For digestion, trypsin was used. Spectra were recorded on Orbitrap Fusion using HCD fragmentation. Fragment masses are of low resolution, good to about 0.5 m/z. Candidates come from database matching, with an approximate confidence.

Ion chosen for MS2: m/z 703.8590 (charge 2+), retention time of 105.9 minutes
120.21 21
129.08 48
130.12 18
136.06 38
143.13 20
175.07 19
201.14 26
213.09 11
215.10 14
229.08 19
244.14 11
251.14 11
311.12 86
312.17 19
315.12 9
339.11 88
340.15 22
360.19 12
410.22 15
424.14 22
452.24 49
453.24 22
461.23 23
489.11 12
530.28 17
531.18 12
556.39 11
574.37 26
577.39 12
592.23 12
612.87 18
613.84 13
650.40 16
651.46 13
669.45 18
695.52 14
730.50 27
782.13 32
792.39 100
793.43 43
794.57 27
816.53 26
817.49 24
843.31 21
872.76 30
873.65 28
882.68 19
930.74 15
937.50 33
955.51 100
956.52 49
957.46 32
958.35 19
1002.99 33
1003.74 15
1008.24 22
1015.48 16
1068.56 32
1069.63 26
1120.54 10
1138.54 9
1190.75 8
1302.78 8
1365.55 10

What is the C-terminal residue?
Arginine (R).

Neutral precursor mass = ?
1405.703 Da, obtained as 2 × (m/z − 1.00728).

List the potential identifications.
1. [Gln->pyro-Glu]-QGGILYSMLTNAR (confident)

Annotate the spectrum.
792.39 y7; 955.51 y8; 339.11 b4; 311.12 a4; 956.52 y8 isotope; 452.24 b5; 793.43 y7 isotope; 136.06 Imm-Y; 1068.56 y9; 1069.63 y9 isotope; 574.37 y5; 461.23 y4; 175.07 y1; 229.08 y2-NH3; 360.19 y3; 556.39 y5-H2O

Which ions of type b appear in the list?
b4 and b5.